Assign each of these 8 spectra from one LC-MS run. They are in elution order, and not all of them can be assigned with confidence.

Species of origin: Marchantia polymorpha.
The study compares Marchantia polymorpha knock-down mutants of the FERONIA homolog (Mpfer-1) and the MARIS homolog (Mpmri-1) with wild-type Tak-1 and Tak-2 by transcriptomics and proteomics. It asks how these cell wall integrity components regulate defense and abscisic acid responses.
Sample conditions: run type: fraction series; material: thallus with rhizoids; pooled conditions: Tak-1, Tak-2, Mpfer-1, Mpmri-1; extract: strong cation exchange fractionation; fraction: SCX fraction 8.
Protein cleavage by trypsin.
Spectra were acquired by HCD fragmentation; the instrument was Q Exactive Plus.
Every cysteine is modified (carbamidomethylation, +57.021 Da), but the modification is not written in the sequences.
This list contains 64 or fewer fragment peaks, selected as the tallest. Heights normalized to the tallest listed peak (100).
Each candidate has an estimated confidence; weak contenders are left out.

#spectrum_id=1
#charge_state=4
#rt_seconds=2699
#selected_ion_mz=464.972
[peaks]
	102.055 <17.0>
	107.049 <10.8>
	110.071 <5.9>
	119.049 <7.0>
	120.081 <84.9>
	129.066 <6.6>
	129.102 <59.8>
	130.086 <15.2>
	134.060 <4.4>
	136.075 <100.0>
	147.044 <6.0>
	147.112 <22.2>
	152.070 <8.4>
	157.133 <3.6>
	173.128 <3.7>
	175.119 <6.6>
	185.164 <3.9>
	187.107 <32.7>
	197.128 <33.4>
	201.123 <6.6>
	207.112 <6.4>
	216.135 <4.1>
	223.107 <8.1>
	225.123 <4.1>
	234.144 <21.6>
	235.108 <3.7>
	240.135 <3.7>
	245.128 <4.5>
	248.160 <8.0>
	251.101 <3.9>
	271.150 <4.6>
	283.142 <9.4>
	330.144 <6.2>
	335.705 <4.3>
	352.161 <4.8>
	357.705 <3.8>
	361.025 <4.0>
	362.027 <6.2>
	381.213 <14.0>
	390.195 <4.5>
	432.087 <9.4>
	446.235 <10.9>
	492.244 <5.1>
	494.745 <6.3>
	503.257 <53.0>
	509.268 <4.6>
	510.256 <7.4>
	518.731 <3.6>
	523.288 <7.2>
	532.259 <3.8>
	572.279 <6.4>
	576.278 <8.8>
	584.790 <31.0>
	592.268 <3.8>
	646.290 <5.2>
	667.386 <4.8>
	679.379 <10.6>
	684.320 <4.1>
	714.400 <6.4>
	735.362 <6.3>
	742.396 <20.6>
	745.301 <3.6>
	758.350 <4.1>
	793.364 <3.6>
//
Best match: no reliable match
Neutral mass: 1855.859 Da

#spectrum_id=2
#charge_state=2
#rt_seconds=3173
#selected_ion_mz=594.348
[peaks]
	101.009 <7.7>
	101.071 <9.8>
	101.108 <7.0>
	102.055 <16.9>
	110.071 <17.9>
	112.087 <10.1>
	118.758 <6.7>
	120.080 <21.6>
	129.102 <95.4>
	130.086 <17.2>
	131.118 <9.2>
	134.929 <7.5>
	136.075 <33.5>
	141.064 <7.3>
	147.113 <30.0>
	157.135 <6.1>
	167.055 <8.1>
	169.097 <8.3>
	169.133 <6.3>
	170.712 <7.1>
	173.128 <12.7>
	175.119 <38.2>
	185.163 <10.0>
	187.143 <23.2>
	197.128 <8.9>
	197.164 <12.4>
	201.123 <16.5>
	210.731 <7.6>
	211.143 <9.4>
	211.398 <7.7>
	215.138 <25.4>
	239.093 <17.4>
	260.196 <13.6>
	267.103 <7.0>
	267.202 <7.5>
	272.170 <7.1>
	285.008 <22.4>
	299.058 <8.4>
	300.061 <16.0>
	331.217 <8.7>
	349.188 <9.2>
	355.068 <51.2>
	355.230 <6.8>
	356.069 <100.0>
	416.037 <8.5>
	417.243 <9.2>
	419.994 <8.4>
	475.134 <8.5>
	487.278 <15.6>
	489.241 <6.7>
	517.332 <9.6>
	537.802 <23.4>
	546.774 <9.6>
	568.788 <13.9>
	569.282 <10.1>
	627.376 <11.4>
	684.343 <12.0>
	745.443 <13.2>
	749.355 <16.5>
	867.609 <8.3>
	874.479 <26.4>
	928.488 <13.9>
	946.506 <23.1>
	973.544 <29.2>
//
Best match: LTVEEVKELK (confidence 98%)
PTMs: none | Explained intensity: 35% | Bond coverage: 7 of 9 | Protein's organism: Marchantia polymorpha | Neutral mass: 1186.681 Da
Explained peaks:
imm. K 101.11
imm. E 102.06
y1-H2O 129.10
y1-NH3 130.09
y1 147.11
a2 187.14
b2-H2O 197.13
b2 215.14
y2 260.20
y8++ 487.28
y4 517.33
y9++ 537.80
y6 745.44
y7 874.48
b8 928.49
y8 973.54

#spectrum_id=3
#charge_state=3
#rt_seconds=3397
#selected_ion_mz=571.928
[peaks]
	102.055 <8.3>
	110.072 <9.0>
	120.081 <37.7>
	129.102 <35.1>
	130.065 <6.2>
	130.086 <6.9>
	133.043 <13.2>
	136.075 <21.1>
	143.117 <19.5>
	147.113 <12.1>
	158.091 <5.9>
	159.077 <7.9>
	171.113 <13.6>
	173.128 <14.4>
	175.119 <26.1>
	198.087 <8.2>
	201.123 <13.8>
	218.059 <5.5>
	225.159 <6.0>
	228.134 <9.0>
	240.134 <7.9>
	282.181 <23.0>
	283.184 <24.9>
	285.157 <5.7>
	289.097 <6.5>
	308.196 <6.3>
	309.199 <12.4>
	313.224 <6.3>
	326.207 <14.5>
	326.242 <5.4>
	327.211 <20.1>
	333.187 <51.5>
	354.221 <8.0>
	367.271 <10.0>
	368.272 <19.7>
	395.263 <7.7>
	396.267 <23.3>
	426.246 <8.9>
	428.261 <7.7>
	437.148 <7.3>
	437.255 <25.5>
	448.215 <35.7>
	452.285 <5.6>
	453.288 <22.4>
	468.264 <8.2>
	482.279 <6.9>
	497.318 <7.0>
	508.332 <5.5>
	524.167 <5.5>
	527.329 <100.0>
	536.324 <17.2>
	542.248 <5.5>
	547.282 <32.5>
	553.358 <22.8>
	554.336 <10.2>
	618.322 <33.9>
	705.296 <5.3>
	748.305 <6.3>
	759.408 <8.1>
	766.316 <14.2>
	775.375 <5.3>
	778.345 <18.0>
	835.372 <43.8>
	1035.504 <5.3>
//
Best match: NKCEFSIGCAVDGTR (confidence 98%)
PTMs: only the fixed ones | Explained intensity: 34% | Bond coverage: 8 of 14 | Protein's organism: Marchantia polymorpha | Neutral mass: 1712.762 Da
Explained peaks:
imm. E 102.06
imm. F 120.08
imm. C(cam) 133.04
y1-NH3 158.09
y1 175.12
int. GCA 289.10
y3 333.19
int. CEF 437.15
y4 448.22
y5 547.28
y6 618.32
b6-H2O 748.31
b6 766.32
y7 778.35
y8 835.37

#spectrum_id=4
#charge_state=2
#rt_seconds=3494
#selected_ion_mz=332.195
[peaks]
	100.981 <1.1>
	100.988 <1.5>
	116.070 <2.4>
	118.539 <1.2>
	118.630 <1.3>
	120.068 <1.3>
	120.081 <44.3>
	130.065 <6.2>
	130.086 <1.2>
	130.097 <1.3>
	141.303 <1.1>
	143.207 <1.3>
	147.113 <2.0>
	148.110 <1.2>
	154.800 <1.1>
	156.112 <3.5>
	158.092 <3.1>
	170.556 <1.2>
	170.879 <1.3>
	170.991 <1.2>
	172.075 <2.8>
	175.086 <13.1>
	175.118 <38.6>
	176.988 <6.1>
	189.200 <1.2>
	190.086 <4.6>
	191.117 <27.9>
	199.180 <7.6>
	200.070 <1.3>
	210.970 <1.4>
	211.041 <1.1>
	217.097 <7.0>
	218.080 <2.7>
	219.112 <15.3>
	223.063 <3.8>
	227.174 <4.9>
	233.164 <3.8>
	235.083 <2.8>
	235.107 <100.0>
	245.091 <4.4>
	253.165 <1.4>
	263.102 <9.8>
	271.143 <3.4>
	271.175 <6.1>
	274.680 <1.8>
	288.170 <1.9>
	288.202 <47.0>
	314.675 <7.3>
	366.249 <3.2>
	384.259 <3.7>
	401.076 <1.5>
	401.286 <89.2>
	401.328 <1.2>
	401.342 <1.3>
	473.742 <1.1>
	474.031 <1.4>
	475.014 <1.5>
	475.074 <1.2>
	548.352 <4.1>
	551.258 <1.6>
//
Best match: no reliable match
Neutral mass: 662.375 Da

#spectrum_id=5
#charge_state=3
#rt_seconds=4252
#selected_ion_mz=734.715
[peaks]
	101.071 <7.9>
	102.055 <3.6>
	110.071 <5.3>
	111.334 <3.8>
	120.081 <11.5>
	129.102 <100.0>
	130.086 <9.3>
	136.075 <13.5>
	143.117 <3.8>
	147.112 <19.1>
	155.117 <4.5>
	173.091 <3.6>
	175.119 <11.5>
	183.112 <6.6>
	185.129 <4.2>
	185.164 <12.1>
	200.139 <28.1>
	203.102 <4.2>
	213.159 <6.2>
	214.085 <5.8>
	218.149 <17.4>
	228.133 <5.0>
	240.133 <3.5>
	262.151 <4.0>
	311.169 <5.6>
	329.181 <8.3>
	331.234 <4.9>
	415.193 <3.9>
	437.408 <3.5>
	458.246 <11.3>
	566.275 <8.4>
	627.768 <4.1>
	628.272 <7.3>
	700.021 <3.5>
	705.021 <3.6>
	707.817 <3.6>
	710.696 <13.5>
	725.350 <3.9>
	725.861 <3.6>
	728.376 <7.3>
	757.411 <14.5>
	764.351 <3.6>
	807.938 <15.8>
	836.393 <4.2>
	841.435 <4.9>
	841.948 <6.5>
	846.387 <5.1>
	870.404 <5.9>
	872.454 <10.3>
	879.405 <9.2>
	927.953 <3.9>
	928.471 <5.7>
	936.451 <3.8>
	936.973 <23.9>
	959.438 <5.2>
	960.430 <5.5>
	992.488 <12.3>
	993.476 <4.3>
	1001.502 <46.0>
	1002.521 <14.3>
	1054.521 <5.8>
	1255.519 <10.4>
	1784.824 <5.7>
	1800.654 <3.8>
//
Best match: no reliable match
Neutral mass: 2201.123 Da

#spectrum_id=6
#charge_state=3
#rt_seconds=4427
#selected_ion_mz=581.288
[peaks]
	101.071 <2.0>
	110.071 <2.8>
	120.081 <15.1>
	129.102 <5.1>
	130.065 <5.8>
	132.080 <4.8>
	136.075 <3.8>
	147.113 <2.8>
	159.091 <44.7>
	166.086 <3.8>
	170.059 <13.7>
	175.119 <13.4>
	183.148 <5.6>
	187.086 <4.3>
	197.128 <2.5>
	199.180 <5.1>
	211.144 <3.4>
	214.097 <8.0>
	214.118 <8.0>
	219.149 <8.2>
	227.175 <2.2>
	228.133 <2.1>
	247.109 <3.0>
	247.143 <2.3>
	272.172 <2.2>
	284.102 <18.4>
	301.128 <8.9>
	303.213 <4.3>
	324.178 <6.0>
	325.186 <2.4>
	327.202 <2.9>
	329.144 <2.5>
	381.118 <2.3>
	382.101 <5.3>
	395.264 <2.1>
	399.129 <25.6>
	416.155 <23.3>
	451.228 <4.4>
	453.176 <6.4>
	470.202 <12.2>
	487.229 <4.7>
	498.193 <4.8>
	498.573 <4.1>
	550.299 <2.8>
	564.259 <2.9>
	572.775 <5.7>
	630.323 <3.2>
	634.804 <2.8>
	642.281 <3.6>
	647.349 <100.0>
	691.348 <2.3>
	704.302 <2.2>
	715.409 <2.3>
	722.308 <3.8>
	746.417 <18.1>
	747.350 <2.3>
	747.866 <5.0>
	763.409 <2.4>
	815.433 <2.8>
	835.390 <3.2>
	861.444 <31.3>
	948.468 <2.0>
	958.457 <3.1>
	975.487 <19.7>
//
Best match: no reliable match
Neutral mass: 1740.842 Da

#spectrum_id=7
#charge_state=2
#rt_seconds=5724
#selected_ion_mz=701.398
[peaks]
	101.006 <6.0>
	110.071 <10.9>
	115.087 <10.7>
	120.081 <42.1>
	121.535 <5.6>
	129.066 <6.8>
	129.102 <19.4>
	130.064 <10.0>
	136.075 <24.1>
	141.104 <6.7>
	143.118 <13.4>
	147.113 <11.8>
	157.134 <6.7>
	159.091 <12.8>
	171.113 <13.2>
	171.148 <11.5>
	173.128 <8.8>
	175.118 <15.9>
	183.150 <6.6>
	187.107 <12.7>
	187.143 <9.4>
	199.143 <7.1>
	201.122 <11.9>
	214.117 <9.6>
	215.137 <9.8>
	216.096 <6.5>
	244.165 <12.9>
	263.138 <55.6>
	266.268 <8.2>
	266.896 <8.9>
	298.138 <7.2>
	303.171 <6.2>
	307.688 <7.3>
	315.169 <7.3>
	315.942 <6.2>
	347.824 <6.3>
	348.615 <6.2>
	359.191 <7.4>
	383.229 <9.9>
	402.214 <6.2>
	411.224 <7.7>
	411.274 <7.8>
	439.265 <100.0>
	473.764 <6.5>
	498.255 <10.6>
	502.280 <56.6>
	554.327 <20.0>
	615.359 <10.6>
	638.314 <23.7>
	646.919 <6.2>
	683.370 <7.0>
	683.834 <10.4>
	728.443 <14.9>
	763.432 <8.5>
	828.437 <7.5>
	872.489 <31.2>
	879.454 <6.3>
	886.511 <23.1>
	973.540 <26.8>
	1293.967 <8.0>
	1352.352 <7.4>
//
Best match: unassigned
Neutral mass: 1400.781 Da

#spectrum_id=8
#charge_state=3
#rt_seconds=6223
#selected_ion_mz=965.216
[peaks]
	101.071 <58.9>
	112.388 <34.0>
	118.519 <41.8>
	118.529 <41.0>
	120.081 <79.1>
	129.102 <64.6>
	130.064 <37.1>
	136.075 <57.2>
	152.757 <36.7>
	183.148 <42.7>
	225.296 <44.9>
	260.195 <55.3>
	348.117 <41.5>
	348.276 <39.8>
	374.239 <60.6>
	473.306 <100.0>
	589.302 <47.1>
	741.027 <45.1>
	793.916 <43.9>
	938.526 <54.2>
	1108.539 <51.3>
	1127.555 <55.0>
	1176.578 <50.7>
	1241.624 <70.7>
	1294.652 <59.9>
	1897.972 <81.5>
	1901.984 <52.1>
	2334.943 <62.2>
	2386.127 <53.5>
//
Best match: unknown
Neutral mass: 2892.626 Da